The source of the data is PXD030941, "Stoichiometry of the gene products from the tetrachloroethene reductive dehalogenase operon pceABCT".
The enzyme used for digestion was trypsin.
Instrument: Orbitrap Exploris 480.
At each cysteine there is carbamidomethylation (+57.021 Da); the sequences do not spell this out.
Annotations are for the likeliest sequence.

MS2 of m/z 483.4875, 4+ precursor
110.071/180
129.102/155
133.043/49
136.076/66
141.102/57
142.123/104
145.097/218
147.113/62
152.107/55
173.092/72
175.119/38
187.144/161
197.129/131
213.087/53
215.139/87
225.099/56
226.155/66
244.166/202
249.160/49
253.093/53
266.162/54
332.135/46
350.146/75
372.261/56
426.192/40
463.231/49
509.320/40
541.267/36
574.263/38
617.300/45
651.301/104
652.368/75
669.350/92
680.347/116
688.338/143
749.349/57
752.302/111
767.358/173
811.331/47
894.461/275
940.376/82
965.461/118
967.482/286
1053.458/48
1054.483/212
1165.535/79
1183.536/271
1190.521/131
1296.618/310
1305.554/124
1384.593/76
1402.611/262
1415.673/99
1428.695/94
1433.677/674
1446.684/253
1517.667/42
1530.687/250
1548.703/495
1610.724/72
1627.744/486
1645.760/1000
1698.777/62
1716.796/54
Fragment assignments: 147.11 is y1 +K, 244.17 is y2 +P, 372.26 is y3 +K, 509.32 is y4 +H, 669.35 is y5 +C, 894.46 is y7 +PQ, 1054.48 is y8 +C, 1183.54 is y9 +E, 1296.62 is y10 +I, 1433.68 is y11 +H, 1548.70 is y12 +N[Deamidated], 1645.76 is y13 +P, 1716.80 is y14 +A, 215.14 is b2 +LT, 129.10 is y1-H2O, 226.16 is y2-H2O, 1415.67 is y11-H2O, 1530.69 is y12-H2O, 1627.74 is y13-H2O, 1698.78 is y14-H2O, 197.13 is b2-H2O, 617.30 is b6-H2O, 187.14 is a2, 145.10 is internal-TA-CO, 173.09 is internal-TA, 213.09 is internal-PN[Deamidated], 225.10 is internal-N[Deamidated]H-CO, 253.09 is internal-N[Deamidated]H, 266.16 is internal-HK, 350.15 is internal-PN[Deamidated]H, 426.19 is internal-CHK, 463.23 is internal-PN[Deamidated]HI, 651.30 is internal-PQCHK, 752.30 is internal-PN[Deamidated]HIEC, 110.07 is imm H, 133.04 is imm C(cam)
Call: LTAPN[Deamidated]HIECPQCHKPK
Confidence in the match: high
Mods: deamidation on N5
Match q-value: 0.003
Residues the ladder does not order: L1-T2, P10-Q11